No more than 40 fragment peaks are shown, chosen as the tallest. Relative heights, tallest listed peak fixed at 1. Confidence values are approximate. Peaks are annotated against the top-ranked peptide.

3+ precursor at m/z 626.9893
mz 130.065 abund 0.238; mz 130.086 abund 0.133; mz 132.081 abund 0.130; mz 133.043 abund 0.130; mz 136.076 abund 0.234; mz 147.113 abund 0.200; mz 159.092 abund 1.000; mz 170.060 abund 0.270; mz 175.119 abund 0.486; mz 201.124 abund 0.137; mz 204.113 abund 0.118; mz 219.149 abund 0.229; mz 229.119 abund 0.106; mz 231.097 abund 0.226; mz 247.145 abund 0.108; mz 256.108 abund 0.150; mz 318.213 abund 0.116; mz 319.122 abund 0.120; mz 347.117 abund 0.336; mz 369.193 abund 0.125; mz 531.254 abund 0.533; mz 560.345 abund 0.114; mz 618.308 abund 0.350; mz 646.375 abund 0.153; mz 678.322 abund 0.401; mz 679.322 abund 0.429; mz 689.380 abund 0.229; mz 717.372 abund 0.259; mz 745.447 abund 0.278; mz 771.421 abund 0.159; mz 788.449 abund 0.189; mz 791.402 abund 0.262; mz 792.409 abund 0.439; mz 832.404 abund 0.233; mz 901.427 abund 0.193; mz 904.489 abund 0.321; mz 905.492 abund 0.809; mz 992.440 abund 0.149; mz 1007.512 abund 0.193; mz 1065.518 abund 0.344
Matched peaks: 147.113 = y1 +K, 318.213 = y2 +K(+43.01), 560.345 = y4 +EL, 689.380 = y5 +E, 788.449 = y6 +V, 618.308 = b6, 717.372 = b7 +V, 832.404 = b8 +D, 992.440 = b9 +C(+57.02), 130.086 = y1-NH3, 771.421 = y6-NH3, 133.043 = imm(C(cam))
Call: KGVMMAVDC(+57.02)VVEELK(+43.01)K (fairly high)
Modified residues: carbamidomethylation on C9 and carbamylation on K15
Formula: C79H139N21O25S3
Error: +2.5 ppm
Share of listed intensity explained: 21%
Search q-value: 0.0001
Source protein: Heat shock protein 60 (DPMN_062056, A0A9D4HIY9)
Taxon: Dreissena polymorpha
Precursor neutral mass: 1877.946 Da

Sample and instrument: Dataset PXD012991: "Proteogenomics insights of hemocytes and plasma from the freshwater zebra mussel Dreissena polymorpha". Species: Dreissena polymorpha. Proteolysis was carried out with trypsin. Mass spectrometer: Q Exactive.